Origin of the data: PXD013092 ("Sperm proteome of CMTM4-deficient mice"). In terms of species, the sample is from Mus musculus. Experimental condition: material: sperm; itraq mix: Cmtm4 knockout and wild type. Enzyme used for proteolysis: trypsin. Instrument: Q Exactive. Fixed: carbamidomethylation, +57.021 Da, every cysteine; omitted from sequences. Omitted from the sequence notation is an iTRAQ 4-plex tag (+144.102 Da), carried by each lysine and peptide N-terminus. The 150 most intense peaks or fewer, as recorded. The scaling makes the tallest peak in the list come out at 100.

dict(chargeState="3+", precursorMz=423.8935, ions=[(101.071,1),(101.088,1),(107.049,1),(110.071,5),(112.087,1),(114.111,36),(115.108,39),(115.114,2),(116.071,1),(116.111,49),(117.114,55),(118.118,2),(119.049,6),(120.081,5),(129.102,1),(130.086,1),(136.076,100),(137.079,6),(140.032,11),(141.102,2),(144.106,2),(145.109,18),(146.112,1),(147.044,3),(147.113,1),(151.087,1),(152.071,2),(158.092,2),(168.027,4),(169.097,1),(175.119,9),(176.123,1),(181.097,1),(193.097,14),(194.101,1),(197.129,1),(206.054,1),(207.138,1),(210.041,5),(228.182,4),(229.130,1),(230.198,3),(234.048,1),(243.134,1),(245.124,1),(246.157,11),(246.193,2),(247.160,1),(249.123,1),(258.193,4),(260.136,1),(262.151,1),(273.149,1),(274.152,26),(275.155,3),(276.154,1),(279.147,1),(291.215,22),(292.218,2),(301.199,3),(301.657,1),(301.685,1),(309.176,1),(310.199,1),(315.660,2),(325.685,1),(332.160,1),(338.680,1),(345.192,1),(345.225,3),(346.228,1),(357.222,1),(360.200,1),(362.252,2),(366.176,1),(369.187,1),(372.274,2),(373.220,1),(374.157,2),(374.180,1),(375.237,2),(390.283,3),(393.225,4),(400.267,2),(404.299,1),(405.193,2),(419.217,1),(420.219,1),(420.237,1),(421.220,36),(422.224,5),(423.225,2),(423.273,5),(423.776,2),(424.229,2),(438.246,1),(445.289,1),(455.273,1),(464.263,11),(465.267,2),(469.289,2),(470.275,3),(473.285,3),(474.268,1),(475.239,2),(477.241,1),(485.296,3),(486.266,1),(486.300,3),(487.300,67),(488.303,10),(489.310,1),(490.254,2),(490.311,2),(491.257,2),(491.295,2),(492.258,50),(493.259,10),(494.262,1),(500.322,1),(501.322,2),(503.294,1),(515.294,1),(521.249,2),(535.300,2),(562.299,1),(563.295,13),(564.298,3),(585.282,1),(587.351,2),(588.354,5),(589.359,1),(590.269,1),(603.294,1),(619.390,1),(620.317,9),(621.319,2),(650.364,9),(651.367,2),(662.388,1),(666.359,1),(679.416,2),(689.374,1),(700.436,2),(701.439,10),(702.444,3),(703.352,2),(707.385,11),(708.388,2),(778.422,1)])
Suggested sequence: EFAAGYN(-nh3)VK (75%)
Measured neutral mass: 1268.659 Da
Peaks accounted for:
- 136.076: imm Y
- 487.300: y3
- 117.114: reporter
- 492.258: b3
- 116.111: reporter
- 115.108: reporter
- 114.111: reporter
- 421.220: b2
- 274.152: b1
- 291.215: y1
- 145.109: intact tag
- 563.295: b4
- 464.263: a3
- 707.385: y5
- 246.157: a1
- 488.303: y3 13C
- 493.259: b3 13C
- 650.364: y4
- 620.317: b5
- 137.079: imm Y 13C
- 120.081: imm F
- 422.224: b2 13C
- 393.225: a2
- 390.283: y2
- 470.275: y3-NH3
- 564.298: b4 13C
- 275.155: b1 13C
- 115.114: reporter
- 708.388: y5 13C
- 292.218: y1 13C
- 621.319: b5 13C
- 118.118: reporter 13C
- 535.300: a4
- 651.367: y4 13C
- 490.254: y8-NH3^2
- 423.225: b2 13C2
- 465.267: a3 13C
- 372.274: y2-H2O
- 469.289: y3-H2O
- 778.422: y6
- 494.262: b3 13C2
- 247.160: a1 13C
- 146.112: intact tag 13C
- 325.685: y4^2
- 489.310: y3 13C2